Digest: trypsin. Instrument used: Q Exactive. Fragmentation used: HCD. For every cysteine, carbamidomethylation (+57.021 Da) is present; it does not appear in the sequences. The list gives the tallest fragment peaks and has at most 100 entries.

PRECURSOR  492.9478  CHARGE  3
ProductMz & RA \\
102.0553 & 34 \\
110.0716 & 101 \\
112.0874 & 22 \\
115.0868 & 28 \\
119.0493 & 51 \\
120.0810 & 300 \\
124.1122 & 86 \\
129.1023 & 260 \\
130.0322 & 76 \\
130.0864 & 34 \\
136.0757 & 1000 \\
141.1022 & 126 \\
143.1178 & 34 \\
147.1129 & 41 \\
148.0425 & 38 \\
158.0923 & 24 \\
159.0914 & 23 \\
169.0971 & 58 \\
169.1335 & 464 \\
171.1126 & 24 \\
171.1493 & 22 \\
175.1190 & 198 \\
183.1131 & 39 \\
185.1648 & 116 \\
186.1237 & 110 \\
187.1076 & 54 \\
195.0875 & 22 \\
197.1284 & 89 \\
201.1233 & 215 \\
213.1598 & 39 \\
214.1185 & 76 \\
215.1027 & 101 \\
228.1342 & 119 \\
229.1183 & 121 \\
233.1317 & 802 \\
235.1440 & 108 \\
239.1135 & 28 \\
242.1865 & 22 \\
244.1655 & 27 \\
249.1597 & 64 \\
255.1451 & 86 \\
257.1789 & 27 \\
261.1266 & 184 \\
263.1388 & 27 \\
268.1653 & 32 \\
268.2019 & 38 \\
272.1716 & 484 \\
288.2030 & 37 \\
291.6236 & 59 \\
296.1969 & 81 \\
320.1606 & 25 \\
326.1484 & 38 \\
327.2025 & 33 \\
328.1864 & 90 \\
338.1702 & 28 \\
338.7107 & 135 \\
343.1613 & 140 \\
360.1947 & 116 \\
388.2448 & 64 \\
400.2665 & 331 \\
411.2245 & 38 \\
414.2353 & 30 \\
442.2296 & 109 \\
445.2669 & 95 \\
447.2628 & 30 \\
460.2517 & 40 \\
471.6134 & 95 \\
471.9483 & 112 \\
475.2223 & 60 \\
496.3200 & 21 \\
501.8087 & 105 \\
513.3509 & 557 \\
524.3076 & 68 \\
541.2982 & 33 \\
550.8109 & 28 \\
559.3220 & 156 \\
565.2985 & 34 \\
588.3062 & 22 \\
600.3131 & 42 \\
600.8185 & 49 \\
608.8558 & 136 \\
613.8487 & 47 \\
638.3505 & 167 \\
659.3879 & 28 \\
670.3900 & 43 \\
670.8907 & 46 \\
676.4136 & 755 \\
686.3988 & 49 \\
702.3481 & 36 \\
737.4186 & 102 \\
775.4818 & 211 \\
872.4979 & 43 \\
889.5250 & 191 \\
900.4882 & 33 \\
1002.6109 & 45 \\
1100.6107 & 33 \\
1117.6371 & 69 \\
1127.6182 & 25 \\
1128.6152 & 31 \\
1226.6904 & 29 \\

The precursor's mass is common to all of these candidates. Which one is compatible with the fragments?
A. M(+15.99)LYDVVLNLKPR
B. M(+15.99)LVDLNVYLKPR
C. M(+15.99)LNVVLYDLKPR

Candidate B. Looking at matched b and y ions, we get 7 for A, 21 for B and 8 for C.

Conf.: 99%
Fragment matches: imm. Y at 136.0757; a2 at 233.1317; y5 at 676.4136; y4 at 513.3509; y2 at 272.1716; y3 at 400.2665; int. DL-CO at 201.1233; y6 at 775.4818; y1 at 175.1190; y7 at 889.5250; b2 at 261.1266; b6-CH4SO at 638.3505; y9++ at 559.3220; int. DLN at 343.1613; y10++ at 608.8558; y5++ at 338.7107; int. DL at 229.1183; int. LN at 228.1342; b3 at 360.1947; int. LV-CO at 185.1648; precursor-CH4SO+++ M+1 at 471.9483; int. NV-CO at 186.1237; int. VDLN at 442.2296; int. VY-CO at 235.1440; y8++ at 501.8087; b7-CH4SO at 737.4186; int. VD at 215.1027; precursor-CH4SO+++ at 471.6134; y7++ at 445.2669; int. LVD at 328.1864; b2-CH4SO at 197.1284; y2-NH3 at 255.1451; b3-CH4SO at 296.1969; int. NV at 214.1185; y9 at 1117.6371; b5-CH4SO at 524.3076; y6++ at 388.2448; b4 at 475.2223; int. VD-CO at 187.1076; y8 at 1002.6109; y7-NH3 at 872.4979; int. LV at 213.1598; b4-CH4SO at 411.2245; b6 at 702.3481; int. LNV at 327.2025; y9-NH3 at 1100.6107; b8-CH4SO at 900.4882; y9-NH3++ at 550.8109; y5-NH3 at 659.3879; y4++ at 257.1789; int. VY at 263.1388; y1-NH3 at 158.0923; int. LK at 242.1865; imm. R-NH3 at 112.0874; b5 at 588.3062; y4-NH3 at 496.3200